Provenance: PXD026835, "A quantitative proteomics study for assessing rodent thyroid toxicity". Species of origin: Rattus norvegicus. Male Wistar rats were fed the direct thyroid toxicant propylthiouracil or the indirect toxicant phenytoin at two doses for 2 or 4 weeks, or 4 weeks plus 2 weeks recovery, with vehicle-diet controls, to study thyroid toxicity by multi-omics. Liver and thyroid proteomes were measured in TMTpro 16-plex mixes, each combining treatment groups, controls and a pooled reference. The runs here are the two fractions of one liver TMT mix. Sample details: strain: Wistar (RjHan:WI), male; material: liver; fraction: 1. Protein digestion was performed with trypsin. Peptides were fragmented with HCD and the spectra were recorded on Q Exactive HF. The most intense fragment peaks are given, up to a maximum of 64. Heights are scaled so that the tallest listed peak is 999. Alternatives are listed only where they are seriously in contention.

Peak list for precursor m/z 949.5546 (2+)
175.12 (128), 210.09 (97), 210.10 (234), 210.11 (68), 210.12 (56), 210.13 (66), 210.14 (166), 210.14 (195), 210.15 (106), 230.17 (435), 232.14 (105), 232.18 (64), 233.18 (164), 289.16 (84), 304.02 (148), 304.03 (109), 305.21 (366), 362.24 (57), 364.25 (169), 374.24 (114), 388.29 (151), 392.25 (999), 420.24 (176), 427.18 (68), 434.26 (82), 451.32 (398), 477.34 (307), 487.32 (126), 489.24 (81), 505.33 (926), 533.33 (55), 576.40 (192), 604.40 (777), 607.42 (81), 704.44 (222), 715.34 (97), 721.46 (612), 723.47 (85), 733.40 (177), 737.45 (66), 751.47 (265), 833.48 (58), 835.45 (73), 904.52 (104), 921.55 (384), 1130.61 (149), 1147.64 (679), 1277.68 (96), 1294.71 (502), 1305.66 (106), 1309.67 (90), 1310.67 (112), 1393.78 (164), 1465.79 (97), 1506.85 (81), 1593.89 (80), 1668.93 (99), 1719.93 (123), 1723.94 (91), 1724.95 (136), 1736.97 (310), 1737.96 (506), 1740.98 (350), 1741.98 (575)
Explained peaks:
- 451.32: y_1
- 607.42: y_2
- 721.46: y_3
- 921.55: y_5
- 1147.64: y_7
- 1294.71: y_8
- 1393.78: y_9
- 1506.85: y_10
- 392.25: b_1
- 505.33: b_2
- 604.40: b_3
- 751.47: b_4
- 704.44: y_3-NH3
- 833.48: y_4-NH3
- 904.52: y_5-NH3
- 1130.61: y_7-NH3
- 1277.68: y_8-NH3
- 487.32: b_2-H2O
- 364.25: a_1
- 477.34: a_2
- 576.40: a_3
- 723.47: a_4
- 427.18: PEAE internal
- 305.21: cleaved tag
Leading candidate: (tmtpro)-SLVFPEAENRK(tmtpro)
Est. probability: 0.99
Mods: a TMTpro tag on the N-terminus and a TMTpro tag on K11
Theoretical neutral mass: 1897.0918 Da
Precursor error: +1.5 ppm
Backbone bonds with an ion: 8 of 10
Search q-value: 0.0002
Source protein: Ornithine transcarbamylase, mitochondrial (Otc, P00481)
Residues the ladder does not order: P5-E6, A7-E8